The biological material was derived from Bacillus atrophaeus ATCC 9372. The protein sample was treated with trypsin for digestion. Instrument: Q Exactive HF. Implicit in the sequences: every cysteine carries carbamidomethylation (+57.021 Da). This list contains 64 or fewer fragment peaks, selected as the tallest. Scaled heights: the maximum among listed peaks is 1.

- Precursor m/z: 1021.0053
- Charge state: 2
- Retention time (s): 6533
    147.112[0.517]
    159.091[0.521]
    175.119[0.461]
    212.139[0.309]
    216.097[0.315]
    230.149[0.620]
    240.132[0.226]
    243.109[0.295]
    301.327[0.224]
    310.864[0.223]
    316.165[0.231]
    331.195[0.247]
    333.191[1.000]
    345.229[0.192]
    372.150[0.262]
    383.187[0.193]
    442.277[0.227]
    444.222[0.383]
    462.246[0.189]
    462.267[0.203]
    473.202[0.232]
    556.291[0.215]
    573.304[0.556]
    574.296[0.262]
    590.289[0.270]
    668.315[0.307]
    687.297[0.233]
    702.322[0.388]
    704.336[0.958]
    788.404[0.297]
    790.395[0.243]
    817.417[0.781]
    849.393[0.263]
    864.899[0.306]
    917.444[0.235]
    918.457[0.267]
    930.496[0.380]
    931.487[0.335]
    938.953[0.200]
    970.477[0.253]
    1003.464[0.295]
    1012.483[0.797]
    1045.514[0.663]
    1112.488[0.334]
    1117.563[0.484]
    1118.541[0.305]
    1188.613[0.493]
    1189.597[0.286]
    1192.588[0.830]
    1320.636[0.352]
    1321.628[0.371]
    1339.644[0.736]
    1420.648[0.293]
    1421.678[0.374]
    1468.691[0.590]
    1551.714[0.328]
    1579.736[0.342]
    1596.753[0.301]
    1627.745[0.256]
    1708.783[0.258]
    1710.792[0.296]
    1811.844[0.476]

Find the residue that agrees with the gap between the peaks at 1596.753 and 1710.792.
The interval measures 114.039 and matches asparagine (N), residue mass 114.043.

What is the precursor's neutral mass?
2039.996 Da = 2 × (m/z − 1.00728).

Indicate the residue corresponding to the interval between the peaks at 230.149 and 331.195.
The gap is 101.046, which matches threonine (T), residue mass 101.048.

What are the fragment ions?
y1 at 147.112 | y2 at 333.191 | y4 at 590.289 | y5 at 704.336 | y6 at 817.417 | y7 at 930.496 | y8 at 1045.514 | y9 at 1192.588 | y10 at 1339.644 | y11 at 1468.691 | y12 at 1596.753 | y13 at 1710.792 | y14 at 1811.844 | y15^2+ at 970.477 | b2 at 230.149 | b3 at 331.195 | b5 at 573.304 | b7 at 849.393 | b13^2+ at 790.395 | b14 at 1708.783 | y2-NH3 at 316.165 | y3-H2O at 444.222 | y5-NH3 at 687.297 | y10-H2O at 1321.628 | y12-NH3 at 1579.736 | b2-H2O at 212.139 | b11-NH3 at 1320.636 | b15-H2O^2+ at 938.953 | parent-NH3^2+ at 1012.483 | int(TN) at 216.097 | int(NQ) at 243.109 | int(NQE) at 372.150 | W immonium at 159.091

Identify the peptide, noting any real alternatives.
#1 TKTNQEFFDILNQEWK (confident, 99%)

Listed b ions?
b2, b3, b5, b7, b13 and b14.

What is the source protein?
Transcription termination factor Rho (rho, A0ABM5M231), residues 403 to 418.

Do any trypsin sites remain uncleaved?
1 missed: after K2.

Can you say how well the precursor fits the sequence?
That is an error of +0.4 ppm, since the calculated m/z is 1021.0049.